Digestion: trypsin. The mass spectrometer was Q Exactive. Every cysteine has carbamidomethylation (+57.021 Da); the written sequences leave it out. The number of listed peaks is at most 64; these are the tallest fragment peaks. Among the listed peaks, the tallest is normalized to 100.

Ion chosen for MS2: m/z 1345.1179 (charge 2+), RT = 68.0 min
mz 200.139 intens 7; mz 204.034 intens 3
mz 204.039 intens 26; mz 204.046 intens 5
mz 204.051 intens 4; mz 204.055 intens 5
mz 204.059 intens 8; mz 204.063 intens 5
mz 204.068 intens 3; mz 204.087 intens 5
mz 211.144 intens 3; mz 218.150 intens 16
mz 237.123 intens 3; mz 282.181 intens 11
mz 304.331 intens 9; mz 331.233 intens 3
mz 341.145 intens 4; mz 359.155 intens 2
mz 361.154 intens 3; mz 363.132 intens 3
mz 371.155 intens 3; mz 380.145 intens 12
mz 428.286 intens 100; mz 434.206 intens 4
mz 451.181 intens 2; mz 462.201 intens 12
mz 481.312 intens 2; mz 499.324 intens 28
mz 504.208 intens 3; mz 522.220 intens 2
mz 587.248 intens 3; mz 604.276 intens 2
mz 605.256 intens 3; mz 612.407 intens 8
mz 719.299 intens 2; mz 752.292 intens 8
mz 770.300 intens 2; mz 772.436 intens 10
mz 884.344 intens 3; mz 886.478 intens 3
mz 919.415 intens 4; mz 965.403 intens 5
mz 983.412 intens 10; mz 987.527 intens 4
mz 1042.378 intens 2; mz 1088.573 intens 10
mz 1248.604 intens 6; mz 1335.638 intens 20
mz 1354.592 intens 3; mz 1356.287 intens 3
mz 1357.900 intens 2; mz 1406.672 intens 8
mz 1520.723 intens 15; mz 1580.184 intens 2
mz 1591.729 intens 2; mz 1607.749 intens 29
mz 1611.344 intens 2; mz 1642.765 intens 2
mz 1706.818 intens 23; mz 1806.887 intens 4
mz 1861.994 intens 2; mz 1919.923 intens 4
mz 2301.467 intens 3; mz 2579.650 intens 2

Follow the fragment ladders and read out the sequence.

The precursor, m/z 1345.1179 with charge state 2+, has neutral mass 2688.221 Da.

We read the y series from the C-terminus, starting from water plus a proton (19.018):
y2 218.150: +199.132 = possibly A + K (order not shown)
y3 331.233: +113.083 = L/I
y4 428.286: +97.053 = P
y5 499.324: +71.038 = A
y6 612.407: +113.083 = L/I
y7 772.436: +160.029 = C(+57.02)
y8 886.478: +114.042 = N
y9 987.527: +101.049 = T
y10 1088.573: +101.046 = T
y11 1248.604: +160.031 = C(+57.02)
y12 1335.638: +87.034 = S
y13 1406.672: +71.034 = A
y14 1520.723: +114.051 = N
y15 1607.749: +87.026 = S
y16 1706.818: +99.069 = V
y18 1919.923: +213.105 = possibly G + R, or N + V (order not shown)
Gap from the last y ion to MH+: 769.31 = a stretch that the mass alone does not identify

b-ion ladder, read starting at the N-terminus, from a single proton (1.007):
b ion 380.145: +379.138 = a stretch that the mass alone does not identify
b ion 451.181: +71.036 = A
b ion 522.220: +71.039 = A
b ion 770.300: +248.080 = possibly M(+15.99) + T (order not shown)
b ion 884.344: +114.044 = N
b ion 983.412: +99.068 = V
b ion 1354.592: +371.180 = a stretch that the mass alone does not identify

That gives <gap 379.138>AA<gap 248.080>NVVSNASCTTNCLAPL<gap 199.132>; these steps do not settle the rest. L is written for L/I.

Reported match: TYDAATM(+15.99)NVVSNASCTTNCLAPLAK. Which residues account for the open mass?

379.138: TYD, 379.138 by calculation
248.080: TM(+15.99), 248.083 by calculation
199.132: AK, 199.132 by calculation
Total: 2688.219 Da calculated, 2688.221 Da from the precursor.

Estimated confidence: 99%
Identified fragments:
- 200.139: y2-H2O
- 211.144: PL internal
- 218.150: y2
- 237.123: a2
- 282.181: LAP internal
- 331.233: y3
- 359.155: DAAT internal
- 361.154: M(+15.99)NV internal
- 363.132: TM(+15.99)N internal
- 380.145: b3
- 428.286: y4
- 451.181: b4
- 462.201: TM(+15.99)NV internal
- 499.324: y5
- 504.208: b5-H2O
- 522.220: b5
- 605.256: b6-H2O
- 612.407: y6
- 752.292: b7-H2O
- 770.300: b7
- 772.436: y7
- 884.344: b8
- 886.478: y8
- 919.415: b9-CH4SO
- 965.403: b9-H2O
- 983.412: b9
- 987.527: y9
- 1088.573: y10
- 1248.604: y11
- 1335.638: y12
- 1354.592: b13
- 1406.672: y13
- 1520.723: y14
- 1607.749: y15
- 1706.818: y16
- 1919.923: y18